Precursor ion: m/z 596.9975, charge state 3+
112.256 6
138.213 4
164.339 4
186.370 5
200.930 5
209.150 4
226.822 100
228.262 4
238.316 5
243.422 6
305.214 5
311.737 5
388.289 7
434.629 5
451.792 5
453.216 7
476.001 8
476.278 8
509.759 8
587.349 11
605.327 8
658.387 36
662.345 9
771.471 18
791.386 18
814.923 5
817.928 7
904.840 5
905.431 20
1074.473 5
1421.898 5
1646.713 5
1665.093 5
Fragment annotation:
ion	m/z
tag ion	305.214
b2+	476.278
y5+	587.349
b3+	605.327
y6+	658.387
b4+	662.345
y7+	771.471
b5+	791.386
b6+	905.431
Call: [+304.2071]-GNT[+27.9949]GENLLALLEGR [highly likely, 90%]
Calculated mass: 1787.9702 Da
Error: +0.3 ppm
Explained intensity: 37%
Cleavages seen: 8 of 13
Observed mass: 1787.971 Da

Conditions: Peptides were generated by digestion with trypsin. Recorded on Orbitrap Fusion Lumos.